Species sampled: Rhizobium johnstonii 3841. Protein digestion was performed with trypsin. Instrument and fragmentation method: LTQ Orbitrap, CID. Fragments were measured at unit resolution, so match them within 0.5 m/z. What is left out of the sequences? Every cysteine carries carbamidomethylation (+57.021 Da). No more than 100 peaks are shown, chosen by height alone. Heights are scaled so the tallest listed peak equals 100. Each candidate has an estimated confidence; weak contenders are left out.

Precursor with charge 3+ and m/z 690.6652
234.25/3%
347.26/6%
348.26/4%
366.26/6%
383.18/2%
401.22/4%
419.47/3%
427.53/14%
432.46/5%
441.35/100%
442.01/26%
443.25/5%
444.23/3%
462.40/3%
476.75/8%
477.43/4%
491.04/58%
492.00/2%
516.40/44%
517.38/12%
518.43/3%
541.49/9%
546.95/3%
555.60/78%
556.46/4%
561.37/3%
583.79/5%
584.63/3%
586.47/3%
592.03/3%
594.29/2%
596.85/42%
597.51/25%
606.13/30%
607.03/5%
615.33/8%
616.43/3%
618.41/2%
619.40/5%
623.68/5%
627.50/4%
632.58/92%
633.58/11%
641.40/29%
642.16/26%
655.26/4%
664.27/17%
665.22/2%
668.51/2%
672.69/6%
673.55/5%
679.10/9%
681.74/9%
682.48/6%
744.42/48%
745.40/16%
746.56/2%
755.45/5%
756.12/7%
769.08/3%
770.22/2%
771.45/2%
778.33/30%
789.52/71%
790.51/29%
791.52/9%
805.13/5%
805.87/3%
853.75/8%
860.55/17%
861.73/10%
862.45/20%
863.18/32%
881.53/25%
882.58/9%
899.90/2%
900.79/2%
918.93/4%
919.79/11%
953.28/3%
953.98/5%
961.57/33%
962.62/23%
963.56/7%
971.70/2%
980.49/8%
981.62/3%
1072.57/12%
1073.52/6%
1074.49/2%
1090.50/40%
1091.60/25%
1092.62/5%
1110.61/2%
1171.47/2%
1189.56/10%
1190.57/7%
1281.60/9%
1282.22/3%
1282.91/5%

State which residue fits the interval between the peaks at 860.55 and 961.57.
The gap is 101.02, which matches threonine (T), residue mass 101.05.

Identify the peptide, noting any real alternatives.
RDEDVEHVETAPMVDLSK (0.99)

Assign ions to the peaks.
| m/z | ion |
|---|---|
| 234.25 | y2 |
| 401.22 | b3 |
| 441.35 | b7 2+ |
| 462.40 | y4 |
| 491.04 | b8 2+ |
| 516.40 | b4 |
| 517.38 | b4 M+1 |
| 555.60 | b9 2+ |
| 561.37 | y5 |
| 596.85 | b10-H2O 2+ |
| 606.13 | b10 2+ |
| 615.33 | b5 |
| 616.43 | b5 M+1 |
| 632.58 | b11-H2O 2+ |
| 641.40 | b11 2+ |
| 664.27 | y12 2+ |
| 744.42 | b6 |
| 745.40 | b6 M+1 |
| 755.45 | b13 2+ |
| 771.45 | y7-H2O |
| 778.33 | y14 2+ |
| 789.52 | y7 |
| 790.51 | y7 M+1 |
| 805.13 | b14 2+ |
| 860.55 | y8 |
| 861.73 | y8 M+1 |
| 862.45 | b15 2+ |
| 881.53 | b7 |
| 882.58 | b7 M+1 |
| 961.57 | y9 |
| 980.49 | b8 |
| 981.62 | b8 M+1 |
| 1090.50 | y10 |
| 1189.56 | y11 |
| 1190.57 | y11 M+1 |
| 1281.60 | b11 |

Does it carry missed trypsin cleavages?
1 found, after R1.

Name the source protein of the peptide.
Ribonuclease E (rne, Q1MIH4), residues 99 to 116.

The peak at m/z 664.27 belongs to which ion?
The signal at m/z 664.27 corresponds to y12 2+, namely the last 12 residues (HVETAPMVDLSK), charge 2+.

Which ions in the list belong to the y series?
y2, y4, y5, y7, y8, y9, y10, y11, y12 and y14.